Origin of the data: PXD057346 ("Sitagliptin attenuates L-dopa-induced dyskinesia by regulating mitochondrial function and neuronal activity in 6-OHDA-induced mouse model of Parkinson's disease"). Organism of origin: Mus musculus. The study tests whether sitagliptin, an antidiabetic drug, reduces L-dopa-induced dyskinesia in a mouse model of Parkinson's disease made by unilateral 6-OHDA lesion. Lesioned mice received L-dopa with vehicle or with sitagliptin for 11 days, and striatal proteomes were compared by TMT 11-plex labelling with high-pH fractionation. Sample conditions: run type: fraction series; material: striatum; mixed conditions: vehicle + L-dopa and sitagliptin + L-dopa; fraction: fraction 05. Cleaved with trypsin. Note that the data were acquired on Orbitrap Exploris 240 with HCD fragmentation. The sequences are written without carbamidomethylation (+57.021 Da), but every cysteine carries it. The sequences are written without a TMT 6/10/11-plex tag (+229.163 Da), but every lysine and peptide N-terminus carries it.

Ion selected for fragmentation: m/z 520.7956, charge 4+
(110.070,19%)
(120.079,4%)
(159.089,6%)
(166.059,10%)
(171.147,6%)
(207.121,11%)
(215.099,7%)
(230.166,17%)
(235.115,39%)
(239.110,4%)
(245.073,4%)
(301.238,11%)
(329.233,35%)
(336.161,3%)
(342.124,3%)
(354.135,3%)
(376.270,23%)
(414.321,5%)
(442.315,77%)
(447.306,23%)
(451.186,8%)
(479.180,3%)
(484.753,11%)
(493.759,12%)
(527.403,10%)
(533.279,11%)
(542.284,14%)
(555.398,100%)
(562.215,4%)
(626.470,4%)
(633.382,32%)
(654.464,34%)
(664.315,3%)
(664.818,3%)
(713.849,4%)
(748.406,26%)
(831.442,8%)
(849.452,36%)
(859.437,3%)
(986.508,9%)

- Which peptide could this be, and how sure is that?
  VLLVVDEPHTDWAK
Assignment confidence: secure

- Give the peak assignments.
  555.398: b3
442.315: b2
235.115: internal-PH
849.452: y5
329.233: b1
654.464: b4
633.382: y3
748.406: y4
447.306: y2
376.270: y1
110.070: immonium H
230.166: whole tag
542.284: y7^2
493.759: y6^2
207.121: internal-PH-CO
484.753: y6-H2O^2
301.238: a1
533.279: y7-H2O^2
527.403: a3
986.508: y6
831.442: y5-H2O
451.186: internal-PHTD
215.099: internal-VD
159.089: immonium W
414.321: a2
245.073: internal-DE
239.110: internal-HT
713.849: y10^2
626.470: a4
664.818: y9^2 M+1
664.315: y9^2
479.180: internal-DEPH
342.124: internal-DEP
336.161: internal-PHT
354.135: internal-HTD

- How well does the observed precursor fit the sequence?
  A theoretical m/z of 520.8015 puts the error at -11.4 ppm.

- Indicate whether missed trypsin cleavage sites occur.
  The peptide contains none.

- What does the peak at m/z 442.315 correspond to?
  m/z 442.315 corresponds to b2, i.e. the first 2 residues (VL), charge 1+.

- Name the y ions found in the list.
  y1, y2, y3, y4, y5, y6, y7, y9 and y10.